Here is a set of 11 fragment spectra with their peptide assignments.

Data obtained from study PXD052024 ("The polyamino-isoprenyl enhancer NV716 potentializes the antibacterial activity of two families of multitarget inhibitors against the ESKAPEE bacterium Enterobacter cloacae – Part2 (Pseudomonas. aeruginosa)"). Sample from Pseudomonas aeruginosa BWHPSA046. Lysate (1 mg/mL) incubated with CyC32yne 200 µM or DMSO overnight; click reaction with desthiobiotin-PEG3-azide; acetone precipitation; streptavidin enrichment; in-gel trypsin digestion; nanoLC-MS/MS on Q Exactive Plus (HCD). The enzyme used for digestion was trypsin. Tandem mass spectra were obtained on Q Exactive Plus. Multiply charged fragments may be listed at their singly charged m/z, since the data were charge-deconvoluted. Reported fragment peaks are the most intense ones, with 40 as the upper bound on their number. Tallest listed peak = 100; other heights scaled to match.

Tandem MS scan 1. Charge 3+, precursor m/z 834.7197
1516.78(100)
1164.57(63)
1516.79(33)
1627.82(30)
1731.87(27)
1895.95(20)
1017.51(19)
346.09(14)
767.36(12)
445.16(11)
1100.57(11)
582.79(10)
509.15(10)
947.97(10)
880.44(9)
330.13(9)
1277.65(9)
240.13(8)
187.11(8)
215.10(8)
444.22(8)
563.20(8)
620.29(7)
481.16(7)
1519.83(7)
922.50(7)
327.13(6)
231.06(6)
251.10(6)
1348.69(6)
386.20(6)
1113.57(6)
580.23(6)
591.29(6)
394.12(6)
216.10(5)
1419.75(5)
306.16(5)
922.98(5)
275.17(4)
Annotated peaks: 275.17 (y2), 620.29 (y5), 767.36 (y6), 880.44 (y7), 1017.51 (y8), 1164.57 (y9), 582.79 (y9^2), 1277.65 (y10), 1348.69 (y11), 1419.75 (y12), 1516.78 (y13), 1731.87 (y15), 947.97 (y16^2), 215.10 (b2), 330.13 (b3), 445.16 (b4), 386.20 (y3-H2O), 1627.82 (y14-NH3), 187.11 (a2), 216.10 (internal-SQ), 231.06 (internal-DD), 240.13 (internal-PAA), 251.10 (internal-YS), 327.13 (internal-YY), 346.09 (internal-DDD), 394.12 (internal-DDY), 509.15 (internal-DDDY)
Hits: {"VDDDYYSQPAALFHLFTDEQK": "99%"}
Modified residues: none
Organism: Pseudomonas aeruginosa
Residues the ladder does not order: V1-D2, S7-Q8, T17-E19, Q20-K21

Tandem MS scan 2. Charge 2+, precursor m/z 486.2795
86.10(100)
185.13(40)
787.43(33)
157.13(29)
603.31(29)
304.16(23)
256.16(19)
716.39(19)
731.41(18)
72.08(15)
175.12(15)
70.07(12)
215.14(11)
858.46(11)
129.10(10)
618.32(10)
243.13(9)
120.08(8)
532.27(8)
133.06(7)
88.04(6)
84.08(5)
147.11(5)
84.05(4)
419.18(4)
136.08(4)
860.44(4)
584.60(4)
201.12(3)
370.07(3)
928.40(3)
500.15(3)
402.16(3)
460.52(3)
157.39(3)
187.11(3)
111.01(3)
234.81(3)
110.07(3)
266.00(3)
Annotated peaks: 175.12 (y1), 304.16 (y2), 419.18 (y3), 532.27 (y4), 603.31 (y5), 716.39 (y6), 787.43 (y7), 858.46 (y8), 185.13 (b2), 256.16 (b3), 402.16 (y3-NH3), 157.13 (a2), 84.05 (E-H2O immonium), 86.10 (L/I immonium), 88.04 (D immonium)
Hits: {"LAALALDER": "99%"}
Modified residues: none
Organism: Pseudomonas aeruginosa
Residues the ladder does not order: none

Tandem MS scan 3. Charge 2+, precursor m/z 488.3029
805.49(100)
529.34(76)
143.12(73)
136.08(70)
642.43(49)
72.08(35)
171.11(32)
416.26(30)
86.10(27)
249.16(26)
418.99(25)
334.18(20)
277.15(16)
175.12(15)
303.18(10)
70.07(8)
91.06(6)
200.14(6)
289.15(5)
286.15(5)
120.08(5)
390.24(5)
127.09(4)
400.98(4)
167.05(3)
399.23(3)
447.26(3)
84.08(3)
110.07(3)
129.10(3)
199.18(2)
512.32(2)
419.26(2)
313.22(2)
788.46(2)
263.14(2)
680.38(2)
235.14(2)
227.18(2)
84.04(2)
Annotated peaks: 175.12 (y1), 303.18 (y2), 416.26 (y3), 529.34 (y4), 642.43 (y5), 805.49 (y6), 171.11 (b2), 334.18 (b3), 447.26 (b4), 286.15 (y2-NH3), 399.23 (y3-NH3), 512.32 (y4-NH3), 788.46 (y6-NH3), 143.12 (a2), 419.26 (a4), 199.18 (internal-LL-CO), 227.18 (internal-LL), 235.14 (internal-VY-CO), 249.16 (internal-YL-CO), 263.14 (internal-VY), 277.15 (internal-YL), 390.24 (internal-YLL), 72.08 (V immonium), 84.04 (Q-NH3 immonium), 86.10 (L/I immonium), 136.08 (Y immonium)
Hits: {"AVYLLLQR": "99%"}
Modified residues: none
Residues the ladder does not order: A1-V2

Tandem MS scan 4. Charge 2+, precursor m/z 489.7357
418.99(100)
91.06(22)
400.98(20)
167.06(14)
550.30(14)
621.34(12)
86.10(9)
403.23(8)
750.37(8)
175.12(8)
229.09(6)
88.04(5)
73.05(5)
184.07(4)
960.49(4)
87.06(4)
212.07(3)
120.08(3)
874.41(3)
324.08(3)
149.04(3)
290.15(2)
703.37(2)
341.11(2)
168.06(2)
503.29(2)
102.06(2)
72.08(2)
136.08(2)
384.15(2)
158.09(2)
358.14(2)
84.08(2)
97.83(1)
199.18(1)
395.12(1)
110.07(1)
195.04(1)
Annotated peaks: 175.12 (y1), 290.15 (y2), 403.23 (y3), 550.30 (y4), 621.34 (y5), 750.37 (y6), 229.09 (b2), 358.14 (b3), 158.09 (y1-NH3), 212.07 (b2-NH3), 341.11 (b3-NH3), 87.06 (a1), 86.10 (L/I immonium), 88.04 (D immonium), 102.06 (E immonium), 120.08 (F immonium)
Hits: {"NNEAFIDR": "99%"}
Modified residues: none
Residues the ladder does not order: none

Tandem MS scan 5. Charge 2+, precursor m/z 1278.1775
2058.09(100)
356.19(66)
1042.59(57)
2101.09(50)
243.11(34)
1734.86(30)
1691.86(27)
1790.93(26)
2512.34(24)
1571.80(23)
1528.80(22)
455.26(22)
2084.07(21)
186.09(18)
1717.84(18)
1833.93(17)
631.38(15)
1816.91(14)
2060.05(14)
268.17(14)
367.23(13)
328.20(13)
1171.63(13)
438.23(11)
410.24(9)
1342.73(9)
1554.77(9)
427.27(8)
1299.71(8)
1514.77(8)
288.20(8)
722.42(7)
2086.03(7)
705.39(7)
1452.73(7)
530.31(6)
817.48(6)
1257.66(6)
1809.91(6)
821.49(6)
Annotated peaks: 288.20 (y2), 631.38 (y5), 817.48 (y7), 1042.59 (y9), 1171.63 (y10), 1299.71 (y11), 1528.80 (y14), 1691.86 (y15), 186.09 (b2), 268.17 (internal-VPA), 367.23 (internal-VPAV)
Hits: {"NAAQVPAVIYGGDKEPQSVTLELR": "85%"}
Modified residues: none
Organism: Pseudomonas aeruginosa
Residues the ladder does not order: N1-A2, A3-I9, G11-D13, P16-Q17, S18-V19, T20-E22, L23-R24

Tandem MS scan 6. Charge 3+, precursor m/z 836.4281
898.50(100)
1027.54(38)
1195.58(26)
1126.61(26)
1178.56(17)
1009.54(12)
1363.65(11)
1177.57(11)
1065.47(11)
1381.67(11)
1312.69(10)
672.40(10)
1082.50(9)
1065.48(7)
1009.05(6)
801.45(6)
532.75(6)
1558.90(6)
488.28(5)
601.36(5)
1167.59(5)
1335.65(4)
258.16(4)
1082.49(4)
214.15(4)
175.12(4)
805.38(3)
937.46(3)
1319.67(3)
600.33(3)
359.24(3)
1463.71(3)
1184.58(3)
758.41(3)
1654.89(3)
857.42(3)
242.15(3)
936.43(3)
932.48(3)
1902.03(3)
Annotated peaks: 175.12 (y1), 359.24 (y3), 488.28 (y4), 601.36 (y5), 672.40 (y6), 801.45 (y7), 898.50 (y8), 1027.54 (y9), 1126.61 (y10), 1312.69 (y11), 242.15 (b2), 1082.50 (b9), 1195.58 (b10), 1381.67 (b11), 805.38 (b13^2), 1009.54 (y9-H2O), 936.43 (b8-NH3), 1065.48 (b9-NH3), 532.75 (b9-H2O^2), 1177.57 (b10-H2O), 1178.56 (b10-NH3), 1363.65 (b11-H2O), 1463.71 (b12-NH3), 214.15 (a2), 1167.59 (a10)
Hits: {"QLFNQHANELWVEPEALELAR": "99%"}
Modified residues: none
Residues the ladder does not order: Q1-L2, F3-E9, L19-A20

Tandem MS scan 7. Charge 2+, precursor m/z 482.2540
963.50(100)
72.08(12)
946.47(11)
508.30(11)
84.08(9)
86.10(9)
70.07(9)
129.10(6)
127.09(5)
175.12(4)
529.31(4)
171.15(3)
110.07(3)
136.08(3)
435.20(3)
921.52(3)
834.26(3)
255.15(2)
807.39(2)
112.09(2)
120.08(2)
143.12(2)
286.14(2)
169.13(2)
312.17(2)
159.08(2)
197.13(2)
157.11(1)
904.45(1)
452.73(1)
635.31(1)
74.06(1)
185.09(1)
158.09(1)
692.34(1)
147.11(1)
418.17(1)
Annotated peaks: 175.12 (y1), 529.31 (y5), 807.39 (y7), 435.20 (b3), 635.31 (b5), 692.34 (b6), 157.11 (y1-H2O), 158.09 (y1-NH3), 255.15 (y2-NH3), 312.17 (y3-NH3), 963.50 (precursor), 70.07 (P immonium), 86.10 (L/I immonium), 112.09 (R-NH3 immonium), 136.08 (Y immonium)
Hits: {"RYDLSGPR": "99%"}
Modified residues: none
Organism: Pseudomonas aeruginosa
Residues the ladder does not order: Y2-D3, L4-S5

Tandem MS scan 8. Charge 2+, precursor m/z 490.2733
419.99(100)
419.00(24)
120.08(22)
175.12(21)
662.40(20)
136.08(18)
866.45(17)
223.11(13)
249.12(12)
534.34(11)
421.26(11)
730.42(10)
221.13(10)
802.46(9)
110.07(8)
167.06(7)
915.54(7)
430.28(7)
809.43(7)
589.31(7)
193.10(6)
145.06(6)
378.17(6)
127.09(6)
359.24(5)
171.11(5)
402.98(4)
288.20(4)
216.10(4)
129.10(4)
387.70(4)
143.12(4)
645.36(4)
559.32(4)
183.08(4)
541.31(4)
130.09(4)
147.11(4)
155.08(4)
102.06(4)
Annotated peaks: 175.12 (y1), 421.26 (y3), 534.34 (y4), 662.40 (y5), 809.43 (y6), 866.45 (y7), 171.11 (b2), 645.36 (y5-NH3), 802.46 (y7-CH4SO), 143.12 (a2), 120.08 (F immonium)
Hits: {"LGM(ox)QLFVR": "99%"}
Modified residues: oxidation on M3
Residues the ladder does not order: F6-V7

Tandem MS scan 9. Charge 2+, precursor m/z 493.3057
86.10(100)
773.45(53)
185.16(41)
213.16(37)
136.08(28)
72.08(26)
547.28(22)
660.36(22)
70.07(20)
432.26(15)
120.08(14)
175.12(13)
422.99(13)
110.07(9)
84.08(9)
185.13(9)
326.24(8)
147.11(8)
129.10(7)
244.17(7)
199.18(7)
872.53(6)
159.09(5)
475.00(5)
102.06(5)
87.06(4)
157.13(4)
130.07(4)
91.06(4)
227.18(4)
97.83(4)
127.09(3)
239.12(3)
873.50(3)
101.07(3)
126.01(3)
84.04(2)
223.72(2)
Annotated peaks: 175.12 (y1), 432.26 (y4), 547.28 (y5), 660.36 (y6), 773.45 (y7), 872.53 (y8), 213.16 (b2), 326.24 (b3), 185.16 (a2), 199.18 (internal-LL-CO), 227.18 (internal-LL), 72.08 (V immonium), 86.10 (L/I immonium)
Hits: {"IVLLDGSIR": "99%"}
Modified residues: none
Residues the ladder does not order: G6-I8

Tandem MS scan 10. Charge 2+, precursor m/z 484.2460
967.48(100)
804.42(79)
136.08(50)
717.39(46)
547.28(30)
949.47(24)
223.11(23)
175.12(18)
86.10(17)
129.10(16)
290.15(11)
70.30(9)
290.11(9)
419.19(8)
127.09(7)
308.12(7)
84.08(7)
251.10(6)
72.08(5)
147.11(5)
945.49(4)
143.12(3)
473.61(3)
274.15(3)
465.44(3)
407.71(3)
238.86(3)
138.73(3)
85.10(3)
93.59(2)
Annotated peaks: 175.12 (y1), 290.15 (y2), 419.19 (y3), 547.28 (y4), 274.15 (y4^2), 717.39 (y6), 804.42 (y7), 251.10 (b2), 308.12 (b3), 290.11 (b3-H2O), 223.11 (a2), 967.48 (precursor), 84.08 (K-NH3 immonium), 86.10 (L/I immonium), 136.08 (Y immonium)
Hits: {"YSGIKEDR": "99%"}
Modified residues: none
Residues the ladder does not order: none

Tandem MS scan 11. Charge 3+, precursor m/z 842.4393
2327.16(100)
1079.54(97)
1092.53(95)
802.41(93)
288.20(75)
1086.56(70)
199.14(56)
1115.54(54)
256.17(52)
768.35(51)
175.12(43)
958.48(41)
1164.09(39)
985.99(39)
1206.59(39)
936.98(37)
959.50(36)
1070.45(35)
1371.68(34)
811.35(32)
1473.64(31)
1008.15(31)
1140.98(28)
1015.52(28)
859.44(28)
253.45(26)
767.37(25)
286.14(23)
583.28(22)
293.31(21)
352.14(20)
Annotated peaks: 175.12 (y1), 288.20 (y2), 767.37 (y6), 1092.53 (y9), 1206.59 (y10), 985.99 (y17^2), 2327.16 (y21), 1164.09 (y21^2), 199.14 (b2), 256.17 (b3), 286.14 (internal-GID)
Hits: {"VVGIDAVVLSTQHNPEVSYNDLR": "90%"}
Modified residues: none
Organism: Pseudomonas aeruginosa
Residues the ladder does not order: I4-A6, V7-H13, P15-V17, S18-D21